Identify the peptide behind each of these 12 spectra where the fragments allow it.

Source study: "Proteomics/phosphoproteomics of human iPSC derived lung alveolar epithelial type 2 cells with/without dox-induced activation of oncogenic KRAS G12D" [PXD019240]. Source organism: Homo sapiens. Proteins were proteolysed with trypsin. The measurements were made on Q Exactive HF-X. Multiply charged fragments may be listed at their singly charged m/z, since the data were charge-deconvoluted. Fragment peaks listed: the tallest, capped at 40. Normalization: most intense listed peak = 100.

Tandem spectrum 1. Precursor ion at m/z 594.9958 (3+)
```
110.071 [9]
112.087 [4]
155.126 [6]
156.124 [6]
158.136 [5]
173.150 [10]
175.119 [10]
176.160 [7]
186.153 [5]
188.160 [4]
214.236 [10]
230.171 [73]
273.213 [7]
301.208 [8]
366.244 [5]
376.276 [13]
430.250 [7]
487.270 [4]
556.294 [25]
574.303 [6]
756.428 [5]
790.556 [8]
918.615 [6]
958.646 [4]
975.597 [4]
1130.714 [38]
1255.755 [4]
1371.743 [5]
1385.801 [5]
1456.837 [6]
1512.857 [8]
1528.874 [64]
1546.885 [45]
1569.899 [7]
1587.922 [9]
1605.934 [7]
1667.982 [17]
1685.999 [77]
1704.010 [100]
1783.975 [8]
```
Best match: (tmt)-AEGS(ph)PNQGK(tmt)K(tmt) (confidence 90%)
Assigned peaks:
```
110.071 [9] "unassigned"
112.087 [4] "unassigned"
155.126 [6] "unassigned"
156.124 [6] "unassigned"
158.136 [5] "unassigned"
173.150 [10] "unassigned"
175.119 [10] "unassigned"
176.160 [7] "unassigned"
186.153 [5] "unassigned"
188.160 [4] "unassigned"
214.236 [10] "unassigned"
230.171 [73] "whole tag"
273.213 [7] "a1"
301.208 [8] "b1"
366.244 [5] "unassigned"
376.276 [13] "y1"
430.250 [7] "b2"
487.270 [4] "b3"
556.294 [25] "b4-H3PO4"
574.303 [6] "unassigned"
756.428 [5] "unassigned"
790.556 [8] "y3"
918.615 [6] "y4"
958.646 [4] "unassigned"
975.597 [4] "unassigned"
1130.714 [38] "unassigned"
1255.755 [4] "y8-H3PO4"
1371.743 [5] "unassigned"
1385.801 [5] "unassigned"
1456.837 [6] "unassigned"
1512.857 [8] "unassigned"
1528.874 [64] "unassigned"
1546.885 [45] "unassigned"
1569.899 [7] "unassigned"
1587.922 [9] "unassigned"
1605.934 [7] "unassigned"
1667.982 [17] "unassigned"
1685.999 [77] "unassigned"
1704.010 [100] "unassigned"
1783.975 [8] "unassigned"
```

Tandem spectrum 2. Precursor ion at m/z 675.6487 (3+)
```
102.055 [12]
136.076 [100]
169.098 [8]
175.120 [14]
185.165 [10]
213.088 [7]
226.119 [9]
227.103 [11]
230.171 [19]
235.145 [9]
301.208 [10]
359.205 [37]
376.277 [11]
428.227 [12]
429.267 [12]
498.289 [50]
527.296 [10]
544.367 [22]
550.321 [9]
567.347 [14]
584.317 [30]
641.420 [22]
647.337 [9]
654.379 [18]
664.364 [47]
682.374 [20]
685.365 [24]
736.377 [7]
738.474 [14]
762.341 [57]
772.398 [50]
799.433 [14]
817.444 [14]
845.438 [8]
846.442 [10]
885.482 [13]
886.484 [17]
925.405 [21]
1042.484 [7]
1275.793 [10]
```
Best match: (tmt)-AQS(ph)PSYVISTGVS(ph)PSR (confidence 99%)
Assigned peaks:
```
102.055 [12] "unassigned"
136.076 [100] "immonium Y"
169.098 [8] "unassigned"
175.120 [14] "y1"
185.165 [10] "unassigned"
213.088 [7] "unassigned"
226.119 [9] "unassigned"
227.103 [11] "unassigned"
230.171 [19] "whole tag"
235.145 [9] "unassigned"
301.208 [10] "b1"
359.205 [37] "y3"
376.277 [11] "unassigned"
428.227 [12] "y4-H3PO4"
429.267 [12] "b2"
498.289 [50] "b3-H3PO4"
527.296 [10] "y5-H3PO4"
544.367 [22] "unassigned"
550.321 [9] "unassigned"
567.347 [14] "unassigned"
584.317 [30] "y6-H3PO4"
641.420 [22] "unassigned"
647.337 [9] "unassigned"
654.379 [18] "unassigned"
664.364 [47] "unassigned"
682.374 [20] "b5-H3PO4"
685.365 [24] "y7-H3PO4"
736.377 [7] "unassigned"
738.474 [14] "unassigned"
762.341 [57] "b5-H2O"
772.398 [50] "y8-H3PO4"
799.433 [14] "unassigned"
817.444 [14] "unassigned"
845.438 [8] "b6-H3PO4"
846.442 [10] "unassigned"
885.482 [13] "y9-H3PO4"
886.484 [17] "unassigned"
925.405 [21] "b6-H2O"
1042.484 [7] "b7"
1275.793 [10] "unassigned"
```

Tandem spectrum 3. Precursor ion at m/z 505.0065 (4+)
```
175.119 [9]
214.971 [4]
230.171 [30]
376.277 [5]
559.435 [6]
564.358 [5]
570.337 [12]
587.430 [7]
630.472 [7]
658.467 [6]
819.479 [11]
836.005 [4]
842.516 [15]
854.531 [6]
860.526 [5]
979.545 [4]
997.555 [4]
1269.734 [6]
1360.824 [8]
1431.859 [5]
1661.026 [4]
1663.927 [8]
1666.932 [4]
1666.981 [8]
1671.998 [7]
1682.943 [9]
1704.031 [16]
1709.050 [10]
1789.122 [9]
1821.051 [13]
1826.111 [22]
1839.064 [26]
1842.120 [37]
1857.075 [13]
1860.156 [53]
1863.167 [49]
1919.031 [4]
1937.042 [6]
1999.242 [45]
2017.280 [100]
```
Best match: (tmt)-K(tmt)EGS(ph)PSRS(ph)PQGLR (confidence 40%); alternatively (tmt)-K(tmt)EGSPS(ph)RS(ph)PQGLR (confidence 30%); alternatively (tmt)-K(tmt)EGS(ph)PS(ph)RSPQGLR (confidence 15%)
The fragments leave the site open.
Assigned peaks, assuming the first:
```
175.119 [9] "y1"
214.971 [4] "unassigned"
230.171 [30] "whole tag"
376.277 [5] "unassigned"
559.435 [6] "a1"
564.358 [5] "unassigned"
570.337 [12] "y5"
587.430 [7] "b1"
630.472 [7] "unassigned"
658.467 [6] "unassigned"
819.479 [11] "unassigned"
836.005 [4] "unassigned"
842.516 [15] "b4-H3PO4"
854.531 [6] "unassigned"
860.526 [5] "unassigned"
979.545 [4] "y9-H3PO4"
997.555 [4] "unassigned"
1269.734 [6] "unassigned"
1360.824 [8] "unassigned"
1431.859 [5] "unassigned"
1661.026 [4] "unassigned"
1663.927 [8] "unassigned"
1666.932 [4] "unassigned"
1666.981 [8] "unassigned"
1671.998 [7] "unassigned"
1682.943 [9] "unassigned"
1704.031 [16] "unassigned"
1709.050 [10] "unassigned"
1789.122 [9] "unassigned"
1821.051 [13] "unassigned"
1826.111 [22] "unassigned"
1839.064 [26] "unassigned"
1842.120 [37] "unassigned"
1857.075 [13] "unassigned"
1860.156 [53] "unassigned"
1863.167 [49] "unassigned"
1919.031 [4] "unassigned"
1937.042 [6] "unassigned"
1999.242 [45] "unassigned"
2017.280 [100] "unassigned"
```

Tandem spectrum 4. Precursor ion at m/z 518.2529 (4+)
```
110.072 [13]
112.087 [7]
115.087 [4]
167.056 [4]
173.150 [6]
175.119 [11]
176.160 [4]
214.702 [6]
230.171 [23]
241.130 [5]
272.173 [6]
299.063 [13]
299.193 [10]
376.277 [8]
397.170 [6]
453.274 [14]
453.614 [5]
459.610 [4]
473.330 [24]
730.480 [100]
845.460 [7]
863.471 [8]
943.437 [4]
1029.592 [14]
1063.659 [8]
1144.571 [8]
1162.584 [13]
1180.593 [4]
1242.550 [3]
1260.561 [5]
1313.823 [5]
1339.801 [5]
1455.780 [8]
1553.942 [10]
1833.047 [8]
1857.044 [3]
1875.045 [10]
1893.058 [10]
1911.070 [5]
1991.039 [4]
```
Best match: (tmt)-S(ph)PHRSS(ph)PSDTRPK(tmt) (confidence 80%); alternatively (tmt)-S(ph)PHRS(ph)SPSDTRPK(tmt) (confidence 10%)
The fragments leave the site open.
Assigned peaks, assuming the first:
```
110.072 [13] "immonium H"
112.087 [7] "immonium R-NH3"
115.087 [4] "unassigned"
167.056 [4] "unassigned"
173.150 [6] "unassigned"
175.119 [11] "unassigned"
176.160 [4] "unassigned"
214.702 [6] "unassigned"
230.171 [23] "whole tag"
241.130 [5] "unassigned"
272.173 [6] "unassigned"
299.063 [13] "unassigned"
299.193 [10] "unassigned"
376.277 [8] "y1"
397.170 [6] "b1"
453.274 [14] "unassigned"
453.614 [5] "unassigned"
459.610 [4] "unassigned"
473.330 [24] "y2"
730.480 [100] "y4"
845.460 [7] "unassigned"
863.471 [8] "unassigned"
943.437 [4] "b6-H3PO4"
1029.592 [14] "y7"
1063.659 [8] "unassigned"
1144.571 [8] "unassigned"
1162.584 [13] "unassigned"
1180.593 [4] "unassigned"
1242.550 [3] "b9-H3PO4"
1260.561 [5] "unassigned"
1313.823 [5] "unassigned"
1339.801 [5] "unassigned"
1455.780 [8] "unassigned"
1553.942 [10] "unassigned"
1833.047 [8] "unassigned"
1857.044 [3] "unassigned"
1875.045 [10] "unassigned"
1893.058 [10] "unassigned"
1911.070 [5] "unassigned"
1991.039 [4] "unassigned"
```

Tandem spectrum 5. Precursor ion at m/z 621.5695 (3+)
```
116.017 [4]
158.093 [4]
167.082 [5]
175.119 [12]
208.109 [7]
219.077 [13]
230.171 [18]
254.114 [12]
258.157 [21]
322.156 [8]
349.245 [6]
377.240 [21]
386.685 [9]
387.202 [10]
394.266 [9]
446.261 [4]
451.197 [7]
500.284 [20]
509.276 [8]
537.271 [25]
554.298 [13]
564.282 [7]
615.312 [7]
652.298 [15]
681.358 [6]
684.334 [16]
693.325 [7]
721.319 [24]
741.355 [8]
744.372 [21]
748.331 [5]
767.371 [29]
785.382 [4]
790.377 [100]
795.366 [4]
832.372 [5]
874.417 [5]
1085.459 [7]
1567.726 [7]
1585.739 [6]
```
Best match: (tmt)-FC(cam)DS(ph)PTS(ph)DLEM(ox)R (confidence 80%); alternatively (tmt)-FC(cam)DSPT(ph)S(ph)DLEM(ox)R (confidence 10%); alternatively (tmt)-FC(cam)DS(ph)PT(ph)SDLEM(ox)R (confidence 10%)
The fragments leave the site open.
Assigned peaks, assuming the first:
```
116.017 [4] "unassigned"
158.093 [4] "y1-NH3"
167.082 [5] "unassigned"
175.119 [12] "y1"
208.109 [7] "unassigned"
219.077 [13] "unassigned"
230.171 [18] "whole tag"
254.114 [12] "unassigned"
258.157 [21] "y2-CH4SO"
322.156 [8] "y2"
349.245 [6] "a1"
377.240 [21] "b1"
386.685 [9] "unassigned"
387.202 [10] "y3-CH4SO"
394.266 [9] "unassigned"
446.261 [4] "unassigned"
451.197 [7] "y3"
500.284 [20] "y4-CH4SO"
509.276 [8] "a2"
537.271 [25] "b2"
554.298 [13] "unassigned"
564.282 [7] "y4"
615.312 [7] "y5-CH4SO"
652.298 [15] "b3"
681.358 [6] "unassigned"
684.334 [16] "unassigned"
693.325 [7] "unassigned"
721.319 [24] "b4-H3PO4"
741.355 [8] "unassigned"
744.372 [21] "unassigned"
748.331 [5] "y6-H3PO4"
767.371 [29] "unassigned"
785.382 [4] "unassigned"
790.377 [100] "unassigned"
795.366 [4] "unassigned"
832.372 [5] "unassigned"
874.417 [5] "unassigned"
1085.459 [7] "unassigned"
1567.726 [7] "unassigned"
1585.739 [6] "unassigned"
```

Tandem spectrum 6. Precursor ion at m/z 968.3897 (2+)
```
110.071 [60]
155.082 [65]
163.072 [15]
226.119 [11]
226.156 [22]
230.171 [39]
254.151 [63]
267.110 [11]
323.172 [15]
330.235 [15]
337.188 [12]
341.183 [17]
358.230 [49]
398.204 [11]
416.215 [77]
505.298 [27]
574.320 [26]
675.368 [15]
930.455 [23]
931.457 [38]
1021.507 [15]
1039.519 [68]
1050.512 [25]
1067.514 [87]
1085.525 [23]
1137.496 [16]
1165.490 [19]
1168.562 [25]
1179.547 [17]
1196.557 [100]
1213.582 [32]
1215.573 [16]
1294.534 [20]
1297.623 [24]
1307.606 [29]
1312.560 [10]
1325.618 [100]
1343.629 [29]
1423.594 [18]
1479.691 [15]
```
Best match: (tmt)-QFS(ph)TAS(ph)DHEQPGVSG (confidence 85%); alternatively (tmt)-QFST(ph)AS(ph)DHEQPGVSG (confidence 10%)
The fragments leave the site open.
Assigned peaks, assuming the first:
```
110.071 [60] "immonium H"
155.082 [65] "unassigned"
163.072 [15] "y2"
226.119 [11] "unassigned"
226.156 [22] "unassigned"
230.171 [39] "whole tag"
254.151 [63] "int. PGV"
267.110 [11] "unassigned"
323.172 [15] "unassigned"
330.235 [15] "a1"
337.188 [12] "unassigned"
341.183 [17] "int. PGVS"
358.230 [49] "b1"
398.204 [11] "y5-H2O"
416.215 [77] "y5"
505.298 [27] "b2"
574.320 [26] "b3-H3PO4"
675.368 [15] "b4-H3PO4"
930.455 [23] "unassigned"
931.457 [38] "unassigned"
1021.507 [15] "unassigned"
1039.519 [68] "unassigned"
1050.512 [25] "unassigned"
1067.514 [87] "unassigned"
1085.525 [23] "unassigned"
1137.496 [16] "unassigned"
1165.490 [19] "b8-H3PO4"
1168.562 [25] "unassigned"
1179.547 [17] "unassigned"
1196.557 [100] "unassigned"
1213.582 [32] "unassigned"
1215.573 [16] "unassigned"
1294.534 [20] "b9-H3PO4"
1297.623 [24] "unassigned"
1307.606 [29] "unassigned"
1312.560 [10] "unassigned"
1325.618 [100] "unassigned"
1343.629 [29] "unassigned"
1423.594 [18] "unassigned"
1479.691 [15] "unassigned"
```

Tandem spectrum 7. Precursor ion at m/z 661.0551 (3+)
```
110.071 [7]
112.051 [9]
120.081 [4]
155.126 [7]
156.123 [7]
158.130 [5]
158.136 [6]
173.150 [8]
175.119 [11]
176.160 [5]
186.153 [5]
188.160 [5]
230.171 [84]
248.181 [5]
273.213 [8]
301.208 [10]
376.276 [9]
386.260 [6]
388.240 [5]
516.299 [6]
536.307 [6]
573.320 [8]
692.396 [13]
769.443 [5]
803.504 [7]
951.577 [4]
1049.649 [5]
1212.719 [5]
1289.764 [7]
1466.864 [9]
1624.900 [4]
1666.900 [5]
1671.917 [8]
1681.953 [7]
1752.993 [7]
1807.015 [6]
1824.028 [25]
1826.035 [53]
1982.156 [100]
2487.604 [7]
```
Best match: (tmt)-ASQGPVYK(tmt)GVC(cam)K(tmt) (confidence 99%)
Assigned peaks:
```
110.071 [7] "unassigned"
112.051 [9] "unassigned"
120.081 [4] "unassigned"
155.126 [7] "unassigned"
156.123 [7] "unassigned"
158.130 [5] "unassigned"
158.136 [6] "unassigned"
173.150 [8] "unassigned"
175.119 [11] "unassigned"
176.160 [5] "unassigned"
186.153 [5] "unassigned"
188.160 [5] "unassigned"
230.171 [84] "whole tag"
248.181 [5] "unassigned"
273.213 [8] "a1"
301.208 [10] "b1"
376.276 [9] "y1"
386.260 [6] "unassigned"
388.240 [5] "b2"
516.299 [6] "b3"
536.307 [6] "y2"
573.320 [8] "b4"
692.396 [13] "y4"
769.443 [5] "b6"
803.504 [7] "unassigned"
951.577 [4] "unassigned"
1049.649 [5] "y5"
1212.719 [5] "y6"
1289.764 [7] "b8"
1466.864 [9] "unassigned"
1624.900 [4] "unassigned"
1666.900 [5] "unassigned"
1671.917 [8] "unassigned"
1681.953 [7] "unassigned"
1752.993 [7] "unassigned"
1807.015 [6] "unassigned"
1824.028 [25] "unassigned"
1826.035 [53] "unassigned"
1982.156 [100] "unassigned"
2487.604 [7] "unassigned"
```

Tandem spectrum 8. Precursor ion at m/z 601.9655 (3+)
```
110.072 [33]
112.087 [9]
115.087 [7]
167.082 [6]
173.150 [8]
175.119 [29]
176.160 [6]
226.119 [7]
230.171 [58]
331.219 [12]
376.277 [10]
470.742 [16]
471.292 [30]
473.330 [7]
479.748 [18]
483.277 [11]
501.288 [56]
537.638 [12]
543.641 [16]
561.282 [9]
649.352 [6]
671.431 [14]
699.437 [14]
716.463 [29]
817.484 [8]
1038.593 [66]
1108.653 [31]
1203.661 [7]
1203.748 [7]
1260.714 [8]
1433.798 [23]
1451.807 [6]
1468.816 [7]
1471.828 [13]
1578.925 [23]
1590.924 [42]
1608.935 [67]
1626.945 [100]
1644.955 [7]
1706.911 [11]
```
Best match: (tmt)-TST(ph)PS(ph)PQPSK(tmt)R (confidence 70%); alternatively (tmt)-TS(ph)TPS(ph)PQPSK(tmt)R (confidence 25%)
The fragments leave the site open.
Assigned peaks, assuming the first:
```
110.072 [33] "unassigned"
112.087 [9] "immonium R-NH3"
115.087 [7] "unassigned"
167.082 [6] "unassigned"
173.150 [8] "unassigned"
175.119 [29] "y1"
176.160 [6] "unassigned"
226.119 [7] "unassigned"
230.171 [58] "whole tag"
331.219 [12] "b1"
376.277 [10] "unassigned"
470.742 [16] "unassigned"
471.292 [30] "y6(2+)"
473.330 [7] "unassigned"
479.748 [18] "unassigned"
483.277 [11] "unassigned"
501.288 [56] "b3-H3PO4"
537.638 [12] "unassigned"
543.641 [16] "unassigned"
561.282 [9] "unassigned"
649.352 [6] "unassigned"
671.431 [14] "unassigned"
699.437 [14] "y4-NH3"
716.463 [29] "y4"
817.484 [8] "unassigned"
1038.593 [66] "unassigned"
1108.653 [31] "unassigned"
1203.661 [7] "unassigned"
1203.748 [7] "unassigned"
1260.714 [8] "unassigned"
1433.798 [23] "unassigned"
1451.807 [6] "unassigned"
1468.816 [7] "unassigned"
1471.828 [13] "unassigned"
1578.925 [23] "unassigned"
1590.924 [42] "unassigned"
1608.935 [67] "unassigned"
1626.945 [100] "unassigned"
1644.955 [7] "unassigned"
1706.911 [11] "unassigned"
```

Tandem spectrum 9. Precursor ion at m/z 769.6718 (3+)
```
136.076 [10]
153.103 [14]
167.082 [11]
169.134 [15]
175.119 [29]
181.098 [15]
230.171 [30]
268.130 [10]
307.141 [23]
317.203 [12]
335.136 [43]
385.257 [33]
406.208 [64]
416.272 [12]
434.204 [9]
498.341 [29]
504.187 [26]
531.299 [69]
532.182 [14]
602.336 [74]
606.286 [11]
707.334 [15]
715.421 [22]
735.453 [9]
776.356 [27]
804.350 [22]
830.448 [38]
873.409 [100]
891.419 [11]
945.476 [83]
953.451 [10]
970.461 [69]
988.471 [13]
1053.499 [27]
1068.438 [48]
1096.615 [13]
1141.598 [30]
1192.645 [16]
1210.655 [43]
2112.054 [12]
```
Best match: (tmt)-SVDALDDLT(ph)PPS(ph)TAESGSR (confidence 95%)
Assigned peaks:
```
136.076 [10] "unassigned"
153.103 [14] "unassigned"
167.082 [11] "unassigned"
169.134 [15] "unassigned"
175.119 [29] "y1"
181.098 [15] "unassigned"
230.171 [30] "whole tag"
268.130 [10] "y5(2+)"
307.141 [23] "unassigned"
317.203 [12] "b1"
335.136 [43] "unassigned"
385.257 [33] "unassigned"
406.208 [64] "y4"
416.272 [12] "b2"
434.204 [9] "unassigned"
498.341 [29] "unassigned"
504.187 [26] "unassigned"
531.299 [69] "b3"
532.182 [14] "unassigned"
602.336 [74] "b4"
606.286 [11] "y6"
707.334 [15] "y7"
715.421 [22] "b5"
735.453 [9] "unassigned"
776.356 [27] "y8-H3PO4"
804.350 [22] "y15-H3PO4(2+)"
830.448 [38] "b6"
873.409 [100] "y9-H3PO4"
891.419 [11] "unassigned"
945.476 [83] "b7"
953.451 [10] "unassigned"
970.461 [69] "y10-H3PO4"
988.471 [13] "unassigned"
1053.499 [27] "unassigned"
1068.438 [48] "y10"
1096.615 [13] "unassigned"
1141.598 [30] "b9-H3PO4"
1192.645 [16] "unassigned"
1210.655 [43] "unassigned"
2112.054 [12] "unassigned"
```

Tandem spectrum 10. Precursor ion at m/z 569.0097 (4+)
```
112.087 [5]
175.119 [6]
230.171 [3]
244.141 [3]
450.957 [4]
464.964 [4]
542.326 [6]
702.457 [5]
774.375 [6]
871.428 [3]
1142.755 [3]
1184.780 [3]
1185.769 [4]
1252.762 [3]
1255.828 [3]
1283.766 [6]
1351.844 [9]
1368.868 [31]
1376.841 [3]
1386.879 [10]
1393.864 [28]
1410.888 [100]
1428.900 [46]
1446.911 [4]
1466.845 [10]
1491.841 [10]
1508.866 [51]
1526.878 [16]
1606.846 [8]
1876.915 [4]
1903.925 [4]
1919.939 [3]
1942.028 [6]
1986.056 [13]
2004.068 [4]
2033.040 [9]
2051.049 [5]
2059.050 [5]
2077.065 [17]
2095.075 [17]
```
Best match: (tmt)-K(tmt)DTSRNC(cam)S(ph)AS(ph)TSQGR (confidence 10%); alternatively (tmt)-K(tmt)DTSRNC(cam)SAS(ph)TS(ph)QGR (confidence 5%); alternatively (tmt)-K(tmt)DTSRNC(cam)S(ph)ASTS(ph)QGR (confidence 5%); alternatively (tmt)-K(tmt)DTSRNC(cam)SAS(ph)T(ph)SQGR (confidence 5%)
The fragments leave the site open.
Assigned peaks, assuming the first:
```
112.087 [5] "immonium R-NH3"
175.119 [6] "y1"
230.171 [3] "whole tag"
244.141 [3] "unassigned"
450.957 [4] "unassigned"
464.964 [4] "unassigned"
542.326 [6] "unassigned"
702.457 [5] "b2"
774.375 [6] "unassigned"
871.428 [3] "unassigned"
1142.755 [3] "unassigned"
1184.780 [3] "unassigned"
1185.769 [4] "unassigned"
1252.762 [3] "unassigned"
1255.828 [3] "unassigned"
1283.766 [6] "unassigned"
1351.844 [9] "unassigned"
1368.868 [31] "unassigned"
1376.841 [3] "unassigned"
1386.879 [10] "unassigned"
1393.864 [28] "unassigned"
1410.888 [100] "unassigned"
1428.900 [46] "unassigned"
1446.911 [4] "unassigned"
1466.845 [10] "unassigned"
1491.841 [10] "unassigned"
1508.866 [51] "unassigned"
1526.878 [16] "unassigned"
1606.846 [8] "unassigned"
1876.915 [4] "unassigned"
1903.925 [4] "unassigned"
1919.939 [3] "unassigned"
1942.028 [6] "unassigned"
1986.056 [13] "unassigned"
2004.068 [4] "unassigned"
2033.040 [9] "unassigned"
2051.049 [5] "unassigned"
2059.050 [5] "unassigned"
2077.065 [17] "unassigned"
2095.075 [17] "unassigned"
```

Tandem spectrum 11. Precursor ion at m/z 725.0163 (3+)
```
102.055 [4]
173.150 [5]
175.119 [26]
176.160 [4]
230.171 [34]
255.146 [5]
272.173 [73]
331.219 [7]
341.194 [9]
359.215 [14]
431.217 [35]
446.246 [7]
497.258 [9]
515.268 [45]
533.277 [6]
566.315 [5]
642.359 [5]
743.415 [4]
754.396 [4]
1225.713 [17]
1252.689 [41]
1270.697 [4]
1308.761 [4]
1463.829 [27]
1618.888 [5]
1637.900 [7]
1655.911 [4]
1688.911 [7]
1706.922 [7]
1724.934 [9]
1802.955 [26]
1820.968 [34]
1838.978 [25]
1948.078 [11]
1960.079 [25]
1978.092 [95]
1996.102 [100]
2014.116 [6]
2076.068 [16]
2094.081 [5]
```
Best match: (tmt)-ESS(ph)PLPK(tmt)EVNDS(ph)PR (confidence 98%)
Assigned peaks:
```
102.055 [4] "immonium E"
173.150 [5] "unassigned"
175.119 [26] "y1"
176.160 [4] "unassigned"
230.171 [34] "whole tag"
255.146 [5] "y2-NH3"
272.173 [73] "y2"
331.219 [7] "a1"
341.194 [9] "y3-H3PO4"
359.215 [14] "b1"
431.217 [35] "unassigned"
446.246 [7] "b2"
497.258 [9] "unassigned"
515.268 [45] "b3-H3PO4"
533.277 [6] "unassigned"
566.315 [5] "unassigned"
642.359 [5] "unassigned"
743.415 [4] "unassigned"
754.396 [4] "unassigned"
1225.713 [17] "unassigned"
1252.689 [41] "y9-H3PO4"
1270.697 [4] "unassigned"
1308.761 [4] "b8-H3PO4"
1463.829 [27] "unassigned"
1618.888 [5] "unassigned"
1637.900 [7] "unassigned"
1655.911 [4] "unassigned"
1688.911 [7] "unassigned"
1706.922 [7] "unassigned"
1724.934 [9] "unassigned"
1802.955 [26] "unassigned"
1820.968 [34] "unassigned"
1838.978 [25] "unassigned"
1948.078 [11] "unassigned"
1960.079 [25] "unassigned"
1978.092 [95] "unassigned"
1996.102 [100] "unassigned"
2014.116 [6] "unassigned"
2076.068 [16] "unassigned"
2094.081 [5] "unassigned"
```

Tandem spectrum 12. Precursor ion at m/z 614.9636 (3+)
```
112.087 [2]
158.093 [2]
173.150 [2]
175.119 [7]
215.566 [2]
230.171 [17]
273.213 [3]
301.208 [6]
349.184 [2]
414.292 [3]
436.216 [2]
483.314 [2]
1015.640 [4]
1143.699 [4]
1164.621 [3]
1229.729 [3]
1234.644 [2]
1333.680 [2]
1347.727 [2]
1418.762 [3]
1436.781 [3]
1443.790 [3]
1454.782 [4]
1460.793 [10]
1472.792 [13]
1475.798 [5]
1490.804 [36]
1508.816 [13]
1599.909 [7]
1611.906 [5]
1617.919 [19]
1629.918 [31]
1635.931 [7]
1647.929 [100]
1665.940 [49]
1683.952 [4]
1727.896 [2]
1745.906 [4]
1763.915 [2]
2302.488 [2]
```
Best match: (tmt)-ALS(ph)SSK(tmt)QS(ph)SSSR (confidence 35%); alternatively (tmt)-ALS(ph)SS(ph)K(tmt)QSSSSR (confidence 20%); alternatively (tmt)-ALS(ph)S(ph)SK(tmt)QSSSSR (confidence 20%); alternatively (tmt)-ALS(ph)SSK(tmt)QSS(ph)SSR (confidence 10%)
The fragments leave the site open.
Assigned peaks, assuming the first:
```
112.087 [2] "immonium R-NH3"
158.093 [2] "y1-NH3"
173.150 [2] "unassigned"
175.119 [7] "y1"
215.566 [2] "unassigned"
230.171 [17] "whole tag"
273.213 [3] "a1"
301.208 [6] "b1"
349.184 [2] "y3"
414.292 [3] "b2"
436.216 [2] "y4"
483.314 [2] "b3-H3PO4"
1015.640 [4] "unassigned"
1143.699 [4] "unassigned"
1164.621 [3] "y9-H3PO4"
1229.729 [3] "unassigned"
1234.644 [2] "unassigned"
1333.680 [2] "unassigned"
1347.727 [2] "unassigned"
1418.762 [3] "unassigned"
1436.781 [3] "unassigned"
1443.790 [3] "unassigned"
1454.782 [4] "unassigned"
1460.793 [10] "unassigned"
1472.792 [13] "unassigned"
1475.798 [5] "unassigned"
1490.804 [36] "unassigned"
1508.816 [13] "unassigned"
1599.909 [7] "unassigned"
1611.906 [5] "unassigned"
1617.919 [19] "unassigned"
1629.918 [31] "unassigned"
1635.931 [7] "unassigned"
1647.929 [100] "unassigned"
1665.940 [49] "unassigned"
1683.952 [4] "unassigned"
1727.896 [2] "unassigned"
1745.906 [4] "unassigned"
1763.915 [2] "unassigned"
2302.488 [2] "unassigned"
```